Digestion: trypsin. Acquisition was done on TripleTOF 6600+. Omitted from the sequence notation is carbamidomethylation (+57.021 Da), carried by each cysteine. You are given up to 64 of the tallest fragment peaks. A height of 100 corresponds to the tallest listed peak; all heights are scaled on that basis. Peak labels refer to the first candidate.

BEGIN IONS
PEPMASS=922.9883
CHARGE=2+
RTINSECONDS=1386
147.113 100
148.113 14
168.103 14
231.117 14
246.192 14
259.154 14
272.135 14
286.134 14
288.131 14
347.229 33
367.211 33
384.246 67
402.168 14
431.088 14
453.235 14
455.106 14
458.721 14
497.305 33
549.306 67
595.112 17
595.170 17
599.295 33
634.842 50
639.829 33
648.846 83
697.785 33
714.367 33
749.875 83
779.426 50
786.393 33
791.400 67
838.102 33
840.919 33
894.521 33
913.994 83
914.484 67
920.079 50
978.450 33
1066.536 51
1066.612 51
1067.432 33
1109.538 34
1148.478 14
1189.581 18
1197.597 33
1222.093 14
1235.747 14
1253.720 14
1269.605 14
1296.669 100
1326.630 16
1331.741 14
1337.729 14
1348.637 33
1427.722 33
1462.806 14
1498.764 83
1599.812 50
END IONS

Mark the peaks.
y(1) 147.113
y(3) 347.229
y(5) 549.306
y(7) 779.426
y(11) 1109.538
y(14) 1348.637
b(9) 894.521
b(12) 1197.597
b(12) 2+ 599.295
b(13) 1296.669
b(13) 2+ 648.846
b(14) 1427.722
b(14) 2+ 714.367
b(15) 1498.764
b(15) 2+ 749.875
b(16) 1599.812
b(3)-NH3 367.211
b(13)-H2O 2+ 639.829
b(16)-H2O 2+ 791.400
b(17)-H2O 2+ 840.919
parent-H2O 2+ 913.994
parent-NH3 2+ 914.484
internal-MV 231.117

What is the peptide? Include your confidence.
LNRLPAASAGDMVMATVK
How sure: confident, 99%

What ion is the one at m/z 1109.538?
At m/z 1109.538: y(11), corresponding to the last 11 residues (SAGDMVMATVK), charge 1+.

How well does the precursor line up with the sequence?
Since the calculated m/z is 922.9897, the error works out to -1.5 ppm.